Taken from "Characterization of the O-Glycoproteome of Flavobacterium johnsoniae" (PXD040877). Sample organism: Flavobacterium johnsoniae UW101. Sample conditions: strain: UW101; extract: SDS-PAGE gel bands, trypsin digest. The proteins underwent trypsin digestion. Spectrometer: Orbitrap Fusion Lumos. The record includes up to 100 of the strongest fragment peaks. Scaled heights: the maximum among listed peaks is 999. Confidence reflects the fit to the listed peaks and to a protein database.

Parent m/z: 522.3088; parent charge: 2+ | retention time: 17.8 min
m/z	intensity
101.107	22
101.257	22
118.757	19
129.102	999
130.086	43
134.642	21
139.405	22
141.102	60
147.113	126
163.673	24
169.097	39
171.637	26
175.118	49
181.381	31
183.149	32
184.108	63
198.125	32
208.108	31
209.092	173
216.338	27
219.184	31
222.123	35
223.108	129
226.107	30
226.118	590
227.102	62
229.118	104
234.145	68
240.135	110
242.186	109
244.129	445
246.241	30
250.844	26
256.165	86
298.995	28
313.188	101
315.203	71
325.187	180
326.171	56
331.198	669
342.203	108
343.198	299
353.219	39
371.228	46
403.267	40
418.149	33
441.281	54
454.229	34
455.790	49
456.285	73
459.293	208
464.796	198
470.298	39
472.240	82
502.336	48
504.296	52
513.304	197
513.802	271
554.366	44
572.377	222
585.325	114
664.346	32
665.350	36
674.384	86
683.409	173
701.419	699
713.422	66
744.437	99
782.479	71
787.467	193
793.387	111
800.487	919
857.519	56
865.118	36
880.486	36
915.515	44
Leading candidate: DKVEIKPSK
Estimated probability: 0.99
Modifications: none
Calculated monoisotopic mass: 1042.6023 Da
Matched intensity: 76%
Cleavages seen: 8 of 8
Protein match: GLPGLI family protein (Fjoh_1484, A5FJV4)
Residues: 250-258
Taxon: Flavobacterium johnsoniae
Precursor neutral mass: 1042.603 Da
Identified fragments: immonium K = 101.107 | y1-H2O = 129.102 | y1-NH3 = 130.086 | y1 = 147.113 | b2-H2O = 226.118 | b2-NH3 = 227.102 | int. VE = 229.118 | y2 = 234.145 | int. IK = 242.186 | b2 = 244.129 | y3-H2O = 313.188 | a3 = 315.203 | b3-H2O = 325.187 | b3-NH3 = 326.171 | y3 = 331.198 | int. VEI = 342.203 | b3 = 343.198 | int. EIK-H2O = 353.219 | int. EIK = 371.228 | y4-H2O = 441.281 | b4-H2O = 454.229 | y8-H2O++ = 455.790 | y8-NH3++ = 456.285 | y4 = 459.293 | y8++ = 464.796 | int. KVEI = 470.298 | b4 = 472.240 | precursor-H2O++ = 513.304 | y5-H2O = 554.366 | y5 = 572.377 | b5 = 585.325 | y6-H2O = 683.409 | y6 = 701.419 | b6 = 713.422 | y7-H2O = 782.479 | y7 = 800.487 | b8-NH3 = 880.486